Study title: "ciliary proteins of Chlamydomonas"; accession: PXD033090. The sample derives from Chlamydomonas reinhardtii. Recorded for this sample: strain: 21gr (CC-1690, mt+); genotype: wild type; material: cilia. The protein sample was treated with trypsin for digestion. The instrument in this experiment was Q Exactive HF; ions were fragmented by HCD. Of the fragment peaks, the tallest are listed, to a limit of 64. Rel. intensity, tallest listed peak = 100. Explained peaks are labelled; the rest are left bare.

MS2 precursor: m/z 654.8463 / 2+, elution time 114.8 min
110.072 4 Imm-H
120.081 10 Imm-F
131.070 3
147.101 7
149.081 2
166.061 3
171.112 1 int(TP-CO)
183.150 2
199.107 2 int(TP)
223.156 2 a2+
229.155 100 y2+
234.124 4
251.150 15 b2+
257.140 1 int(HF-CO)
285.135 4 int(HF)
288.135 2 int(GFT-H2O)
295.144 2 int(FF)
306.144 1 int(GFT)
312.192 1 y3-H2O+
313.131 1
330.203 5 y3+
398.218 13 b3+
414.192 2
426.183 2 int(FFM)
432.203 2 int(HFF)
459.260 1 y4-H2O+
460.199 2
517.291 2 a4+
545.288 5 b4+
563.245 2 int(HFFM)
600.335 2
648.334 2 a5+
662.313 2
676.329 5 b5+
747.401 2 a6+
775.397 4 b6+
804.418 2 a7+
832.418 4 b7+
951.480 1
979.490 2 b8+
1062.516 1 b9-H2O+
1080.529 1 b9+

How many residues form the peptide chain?
Length: 11 residues.

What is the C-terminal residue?
L/I, leucine or isoleucine.

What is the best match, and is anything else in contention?
1. LHFFMVGFTPL (confidence 99%)